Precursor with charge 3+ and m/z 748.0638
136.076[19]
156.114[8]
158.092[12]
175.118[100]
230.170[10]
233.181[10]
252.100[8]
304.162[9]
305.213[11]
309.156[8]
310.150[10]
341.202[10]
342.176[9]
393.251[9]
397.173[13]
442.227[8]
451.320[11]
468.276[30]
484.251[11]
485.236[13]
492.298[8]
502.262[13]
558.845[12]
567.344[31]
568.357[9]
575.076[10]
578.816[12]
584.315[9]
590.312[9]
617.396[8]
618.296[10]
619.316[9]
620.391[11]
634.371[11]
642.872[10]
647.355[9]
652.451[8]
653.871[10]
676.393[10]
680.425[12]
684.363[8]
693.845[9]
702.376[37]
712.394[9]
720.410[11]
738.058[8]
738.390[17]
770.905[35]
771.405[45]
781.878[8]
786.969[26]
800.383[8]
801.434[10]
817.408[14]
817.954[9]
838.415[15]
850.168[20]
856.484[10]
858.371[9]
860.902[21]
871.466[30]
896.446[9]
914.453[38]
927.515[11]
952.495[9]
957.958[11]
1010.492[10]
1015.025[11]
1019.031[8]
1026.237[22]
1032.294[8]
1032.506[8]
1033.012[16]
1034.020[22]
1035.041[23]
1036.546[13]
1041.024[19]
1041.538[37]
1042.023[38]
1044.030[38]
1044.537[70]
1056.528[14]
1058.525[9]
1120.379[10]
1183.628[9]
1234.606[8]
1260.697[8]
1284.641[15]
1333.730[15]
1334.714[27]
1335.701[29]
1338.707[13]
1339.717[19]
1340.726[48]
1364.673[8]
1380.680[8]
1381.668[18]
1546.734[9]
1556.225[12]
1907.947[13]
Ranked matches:
#1 [+304.2071]-YVLSNQYRPDISPTER, probability 99%
Mods: a TMTpro tag on the N-terminus
Formula: C93[13C]7H157N25[15N]2O31
Theoretical neutral mass: 2241.1714 Da
Precursor mass error: -0.8 ppm
Matched intensity: 30%
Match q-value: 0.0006
Species: Homo sapiens
Precursor neutral mass: 2241.170 Da
Residues whose order the peaks leave open: S4-R8, I11-S12, P13-T14
What each peak is:
immonium Y: 136.076
y1-NH3: 158.092
y1: 175.118
y2: 304.162
intact tag: 305.213
b1: 468.276
y4-H2O: 484.251
y4-NH3: 485.236
y4: 502.262
b2: 567.344
b3: 680.425
y6-H2O: 684.363
y6: 702.376
b10++: 770.905
b10++ 13C: 771.405
y13++: 781.878
y7-NH3: 800.383
y7: 817.408
y14++: 838.415
y8-H2O: 896.446
y8: 914.453

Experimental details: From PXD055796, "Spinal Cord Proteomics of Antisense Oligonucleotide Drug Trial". This sample is of Homo sapiens origin. Conditions of this sample: run type: fraction series; material: spinal cord tissue; extract: high-pH reversed-phase peptide fraction; fraction: 86. Digest: trypsin. Fragmentation was carried out by HCD, with Orbitrap Astral as the instrument.